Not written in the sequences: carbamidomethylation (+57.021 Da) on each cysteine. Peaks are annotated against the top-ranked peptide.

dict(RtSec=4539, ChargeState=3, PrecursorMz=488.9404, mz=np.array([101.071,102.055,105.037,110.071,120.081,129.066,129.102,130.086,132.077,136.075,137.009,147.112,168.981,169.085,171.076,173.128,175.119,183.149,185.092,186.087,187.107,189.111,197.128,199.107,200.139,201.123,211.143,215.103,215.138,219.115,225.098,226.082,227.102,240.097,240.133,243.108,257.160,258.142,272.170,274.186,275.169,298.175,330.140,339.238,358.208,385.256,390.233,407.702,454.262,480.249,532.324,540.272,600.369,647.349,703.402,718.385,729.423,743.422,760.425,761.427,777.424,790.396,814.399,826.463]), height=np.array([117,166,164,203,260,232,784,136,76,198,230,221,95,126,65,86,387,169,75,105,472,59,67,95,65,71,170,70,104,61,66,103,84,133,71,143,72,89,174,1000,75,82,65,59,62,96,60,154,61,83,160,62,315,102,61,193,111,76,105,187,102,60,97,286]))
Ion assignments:
m/z 147.112: y_1 +K
m/z 390.233: y_3 +KN[+0.9840]
m/z 600.369: y_5 +PL
m/z 826.463: y_7 +PE
m/z 243.108: b_2 +NQ
m/z 330.140: b_3 +S
m/z 540.272: b_5 +PI
m/z 129.102: y_1-18
m/z 130.086: y_1-17
m/z 187.107: y_3-17^2+
m/z 454.262: y_8-18^2+
m/z 225.098: b_2-18
m/z 226.082: b_2-17
m/z 718.385: b_7-18
m/z 298.175: int SPI
m/z 339.238: int PLK
m/z 101.071: imm. Q
m/z 102.055: imm. E
Best match: NQSPIVPEPLKN[+0.9840]K
Chance of being right: 95%
Modifications: deamidation on N12 | Formula: C65H109N17O21 | Precursor error: +0.7 ppm | Matched intensity: 35% | Bond coverage: 7 of 12 | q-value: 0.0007 | Precursor neutral mass: 1463.799 Da | Order not shown by the fragments: N1-Q2, P4-I5, P7-E8, P9-L10, K11-N12

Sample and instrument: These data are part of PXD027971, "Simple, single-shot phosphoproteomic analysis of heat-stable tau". Species in the dataset: Macaca mulatta and Rattus norvegicus. Enzyme used for proteolysis: trypsin. Recorded on Q Exactive.